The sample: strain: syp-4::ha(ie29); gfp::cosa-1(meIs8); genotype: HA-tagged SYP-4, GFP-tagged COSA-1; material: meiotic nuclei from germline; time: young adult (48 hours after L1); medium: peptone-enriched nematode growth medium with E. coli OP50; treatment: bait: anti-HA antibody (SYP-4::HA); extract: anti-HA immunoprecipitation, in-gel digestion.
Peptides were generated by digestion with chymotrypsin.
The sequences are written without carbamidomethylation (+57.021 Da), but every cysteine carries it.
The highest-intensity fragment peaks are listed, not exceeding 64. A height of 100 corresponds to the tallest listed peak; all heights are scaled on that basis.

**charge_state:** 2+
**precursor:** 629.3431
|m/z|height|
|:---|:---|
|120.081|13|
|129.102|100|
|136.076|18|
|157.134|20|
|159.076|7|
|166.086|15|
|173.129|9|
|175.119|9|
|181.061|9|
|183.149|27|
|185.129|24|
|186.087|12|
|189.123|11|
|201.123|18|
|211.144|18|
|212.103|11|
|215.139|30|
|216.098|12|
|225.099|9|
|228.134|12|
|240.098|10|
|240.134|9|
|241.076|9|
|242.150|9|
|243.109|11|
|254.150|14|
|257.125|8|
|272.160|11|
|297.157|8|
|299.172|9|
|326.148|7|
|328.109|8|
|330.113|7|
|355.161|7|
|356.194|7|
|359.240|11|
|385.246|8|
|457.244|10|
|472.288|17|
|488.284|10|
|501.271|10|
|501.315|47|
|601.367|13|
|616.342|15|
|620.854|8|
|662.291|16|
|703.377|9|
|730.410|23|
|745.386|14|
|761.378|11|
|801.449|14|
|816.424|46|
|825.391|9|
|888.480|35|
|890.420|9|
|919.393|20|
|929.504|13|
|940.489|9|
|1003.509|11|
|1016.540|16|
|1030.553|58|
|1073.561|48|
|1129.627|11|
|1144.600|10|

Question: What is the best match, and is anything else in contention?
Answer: LAGGASAEIELAR 99%

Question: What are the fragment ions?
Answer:
y11: 1073.561
y8: 888.480
b2: 185.129
y6: 730.410
a2: 157.134
y10: 1016.540
y7: 801.449
y5: 601.367
internal GAS: 216.098
internal AGG: 186.087
y3: 359.240
y4: 488.284
y12: 1144.600
b6: 457.244
b3: 242.150
y1: 175.119
b4: 299.172
internal AGGA: 257.125

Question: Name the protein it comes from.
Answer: Pyruvate kinase (pyk-1, B7WNA0), residues 506 to 518.

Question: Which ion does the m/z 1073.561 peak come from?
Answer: It is y11 at m/z 1073.561: the last 11 residues (GGASAEIELAR), charge 1+.

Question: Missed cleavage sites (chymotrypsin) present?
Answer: 2 found, after L1 and L11.

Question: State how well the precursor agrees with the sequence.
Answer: The mass error is -0.6 ppm, as the calculated m/z is 629.3435.